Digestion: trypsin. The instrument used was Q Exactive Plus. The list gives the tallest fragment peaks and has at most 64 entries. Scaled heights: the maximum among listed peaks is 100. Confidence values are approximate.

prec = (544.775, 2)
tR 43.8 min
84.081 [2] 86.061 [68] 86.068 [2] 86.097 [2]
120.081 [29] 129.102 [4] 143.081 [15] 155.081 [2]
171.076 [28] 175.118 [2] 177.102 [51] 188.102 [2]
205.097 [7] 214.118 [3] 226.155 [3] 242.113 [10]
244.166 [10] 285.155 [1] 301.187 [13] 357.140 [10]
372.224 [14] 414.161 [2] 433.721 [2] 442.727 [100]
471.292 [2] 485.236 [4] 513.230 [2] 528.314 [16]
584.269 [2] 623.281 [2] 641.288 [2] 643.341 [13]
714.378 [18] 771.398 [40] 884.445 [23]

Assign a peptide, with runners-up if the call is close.
GFPGSDGVAGPK - 99%

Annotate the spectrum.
{"imm K-NH3": 84.081, "imm F": 120.081, "y1-H2O": 129.102, "int. PG": 155.081, "a2": 177.102, "b2": 205.097, "y2-H2O": 226.155, "int. PGS": 242.113, "y2": 244.166, "int. GVAG": 285.155, "y3": 301.187, "int. PGSD": 357.140, "y4": 372.224, "int. PGSDG": 414.161, "y10-H2O^2": 433.721, "y10^2": 442.727, "y5": 471.292, "int. PGSDGV": 513.230, "y6": 528.314, "y7": 643.341, "y10": 884.445}

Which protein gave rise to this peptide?
Collagen alpha-1(I) chain (A0A8C2SF20, Capra hircus), residues 493 to 504 (shared; other genes: 1).

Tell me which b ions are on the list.
b2.

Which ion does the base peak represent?
It is y10^2 at m/z 442.727: the last 10 residues (PGSDGVAGPK), charge 2+.